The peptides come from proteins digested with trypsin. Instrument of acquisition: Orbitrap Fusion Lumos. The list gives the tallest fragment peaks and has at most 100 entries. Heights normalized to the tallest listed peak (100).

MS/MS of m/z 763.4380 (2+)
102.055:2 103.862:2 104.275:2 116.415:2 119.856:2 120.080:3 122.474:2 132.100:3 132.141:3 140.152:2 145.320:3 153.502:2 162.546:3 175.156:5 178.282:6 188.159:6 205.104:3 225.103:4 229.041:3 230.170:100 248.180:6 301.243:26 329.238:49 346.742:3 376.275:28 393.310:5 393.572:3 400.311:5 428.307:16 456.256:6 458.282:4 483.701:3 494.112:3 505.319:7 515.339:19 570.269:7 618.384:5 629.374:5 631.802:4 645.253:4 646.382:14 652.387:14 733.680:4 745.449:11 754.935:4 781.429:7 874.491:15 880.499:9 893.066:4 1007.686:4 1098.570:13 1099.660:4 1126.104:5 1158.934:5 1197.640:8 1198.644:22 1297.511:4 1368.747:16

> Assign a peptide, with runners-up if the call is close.
[TMT6plex]-VVSMVEFEK[TMT6plex]
Estimated probability: 99%

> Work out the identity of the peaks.
102.055 is immonium E; 120.080 is immonium F; 230.170 is whole tag; 301.243 is a1; 329.238 is b1; 376.275 is y1; 400.311 is a2; 428.307 is b2; 505.319 is y2; 515.339 is b3; 618.384 is a4; 646.382 is b4; 652.387 is y3; 745.449 is b5; 781.429 is y4; 874.491 is b6; 880.499 is y5; 1098.570 is y7; 1197.640 is y8

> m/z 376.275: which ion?
mz=376.275; ion=y1; description=the last residue (K), charge 1+